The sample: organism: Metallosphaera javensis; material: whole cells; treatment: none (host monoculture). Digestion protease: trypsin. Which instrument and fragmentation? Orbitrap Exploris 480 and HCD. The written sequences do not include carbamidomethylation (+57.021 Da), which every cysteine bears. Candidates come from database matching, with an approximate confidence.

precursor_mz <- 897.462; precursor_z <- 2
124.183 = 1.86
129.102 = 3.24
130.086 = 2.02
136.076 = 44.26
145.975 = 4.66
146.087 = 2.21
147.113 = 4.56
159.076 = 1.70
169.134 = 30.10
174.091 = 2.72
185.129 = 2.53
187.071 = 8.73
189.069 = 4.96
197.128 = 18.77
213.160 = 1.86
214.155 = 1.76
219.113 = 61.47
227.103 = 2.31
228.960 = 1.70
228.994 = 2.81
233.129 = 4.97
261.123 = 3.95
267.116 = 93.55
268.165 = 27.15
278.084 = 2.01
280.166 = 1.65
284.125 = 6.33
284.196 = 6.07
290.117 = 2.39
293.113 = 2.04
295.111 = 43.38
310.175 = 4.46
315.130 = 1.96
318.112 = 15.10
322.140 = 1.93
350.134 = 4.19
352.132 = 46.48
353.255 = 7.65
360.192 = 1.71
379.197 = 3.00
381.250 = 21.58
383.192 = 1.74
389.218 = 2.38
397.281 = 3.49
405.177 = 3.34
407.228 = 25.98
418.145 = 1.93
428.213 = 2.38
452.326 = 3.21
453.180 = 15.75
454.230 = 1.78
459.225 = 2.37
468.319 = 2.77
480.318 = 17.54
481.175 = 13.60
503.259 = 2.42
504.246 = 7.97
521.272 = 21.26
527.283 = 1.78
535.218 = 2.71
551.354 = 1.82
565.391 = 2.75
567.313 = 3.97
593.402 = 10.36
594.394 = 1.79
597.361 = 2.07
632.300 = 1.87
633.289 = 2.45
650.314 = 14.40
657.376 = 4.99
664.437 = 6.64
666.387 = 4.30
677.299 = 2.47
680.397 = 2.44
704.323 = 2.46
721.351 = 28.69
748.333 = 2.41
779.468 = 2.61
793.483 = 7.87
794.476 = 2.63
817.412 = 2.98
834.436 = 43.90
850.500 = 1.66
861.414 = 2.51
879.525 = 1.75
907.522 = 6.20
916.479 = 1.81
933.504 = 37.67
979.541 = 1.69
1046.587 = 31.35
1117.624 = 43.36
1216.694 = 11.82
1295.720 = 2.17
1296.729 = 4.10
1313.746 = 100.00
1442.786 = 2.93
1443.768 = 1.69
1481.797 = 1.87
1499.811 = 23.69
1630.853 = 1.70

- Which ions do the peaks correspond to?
  129.10 [y1-H2O], 130.09 [y1-NH3], 136.08 [imm. Y], 147.11 [y1], 159.08 [int(GE-CO)], 169.13 [int(PV-CO)], 185.13 [int(AL)], 187.07 [int(GE)], 189.07 [int(MG)], 197.13 [int(PV)], 213.16 [int(LV)], 227.10 [int(EP)], 233.13 [int(PY-CO)], 261.12 [int(PY)], 267.12 [a2], 268.17 [int(PVA)], 284.13 [int(GEP)], 284.20 [int(VAL)], 295.11 [b2], 310.18 [y2], 315.13 [int(AEN)], 318.11 [int(MGE)], 352.13 [b3], 381.25 [int(PVAL)], 383.19 [int(GEPV)], 389.22 [y3-H2O], 397.28 [int(ALVL)], 407.23 [y3], 428.21 [int(LAEN)], 453.18 [a4], 480.32 [int(PVALV)], 481.18 [b4], 503.26 [y4-H2O], 504.25 [y4-NH3], 521.27 [y4], 593.40 [int(PVALVL)], 632.30 [y5-H2O], 633.29 [y5-NH3], 650.31 [y5], 657.38 [y12(2+)], 677.30 [b6], 704.32 [y6-NH3], 721.35 [y6], 748.33 [b7], 817.41 [y7-NH3], 834.44 [y7], 861.41 [b8], 916.48 [y8-NH3], 933.50 [y8], 1046.59 [y9], 1117.62 [y10], 1216.69 [y11], 1296.73 [y12-NH3], 1313.75 [y12], 1442.79 [y13], 1481.80 [y14-H2O], 1499.81 [y14], 1630.85 [y15]

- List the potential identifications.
  YMGEPVALVLAENPYK, 0.99

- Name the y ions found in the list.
  y1, y2, y3, y4, y5, y6, y7, y8, y9, y10, y11, y12, y13, y14 and y15.

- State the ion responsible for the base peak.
  At m/z 1313.746 the ion is y12, which denotes the last 12 residues (PVALVLAENPYK), charge 1+.

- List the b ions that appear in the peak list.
  b2, b3, b4, b6, b7 and b8.

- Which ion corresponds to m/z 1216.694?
  The ion at m/z 1216.694 is y11, corresponding to the last 11 residues (VALVLAENPYK), charge 1+.